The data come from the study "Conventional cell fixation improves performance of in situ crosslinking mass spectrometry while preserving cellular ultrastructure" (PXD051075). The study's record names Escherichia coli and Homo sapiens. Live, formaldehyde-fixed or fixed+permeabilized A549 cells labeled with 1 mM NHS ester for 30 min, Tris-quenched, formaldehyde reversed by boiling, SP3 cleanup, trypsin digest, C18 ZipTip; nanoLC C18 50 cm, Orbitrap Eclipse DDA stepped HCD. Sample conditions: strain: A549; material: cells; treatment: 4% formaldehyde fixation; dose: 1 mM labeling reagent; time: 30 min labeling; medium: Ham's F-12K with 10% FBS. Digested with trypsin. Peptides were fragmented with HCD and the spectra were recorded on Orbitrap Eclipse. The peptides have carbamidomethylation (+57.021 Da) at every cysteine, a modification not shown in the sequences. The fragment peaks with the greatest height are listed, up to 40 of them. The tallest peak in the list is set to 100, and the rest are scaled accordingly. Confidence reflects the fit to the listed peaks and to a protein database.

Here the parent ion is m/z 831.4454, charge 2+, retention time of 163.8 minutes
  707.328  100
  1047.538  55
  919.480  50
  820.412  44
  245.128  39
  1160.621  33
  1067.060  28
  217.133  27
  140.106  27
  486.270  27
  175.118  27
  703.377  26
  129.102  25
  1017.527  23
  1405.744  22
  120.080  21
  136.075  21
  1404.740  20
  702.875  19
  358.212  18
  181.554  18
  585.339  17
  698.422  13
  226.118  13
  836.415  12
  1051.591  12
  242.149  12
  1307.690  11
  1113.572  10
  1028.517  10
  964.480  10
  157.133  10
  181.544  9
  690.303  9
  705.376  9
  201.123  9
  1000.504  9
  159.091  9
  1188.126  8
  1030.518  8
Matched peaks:
  175.12 y_1
  707.33 y_5
  820.41 y_6
  919.48 y_7
  1047.54 y_8
  1160.62 y_9
  1307.69 y_10
  1404.74 y_11
  702.88 y_11²⁺
  690.30 y_5-NH3
  1030.52 y_8-NH3
  217.13 PF-CO internal
  242.15 LQ internal
  245.13 PF internal
  358.21 PFL internal
  486.27 PFLQ internal
  585.34 PFLQV internal
  698.42 PFLQVI internal
  120.08 imm(F)
  703.38 y_11²⁺+i
  1405.74 y_11+i
Proposed sequence: TGVPFLQVIPCFQR (0.99)
Precursor error: +0.2 ppm
Explained intensity: 69%
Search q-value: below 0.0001
Organism: Homo sapiens
Stretches of unproven order: T1-V3, P10-Q13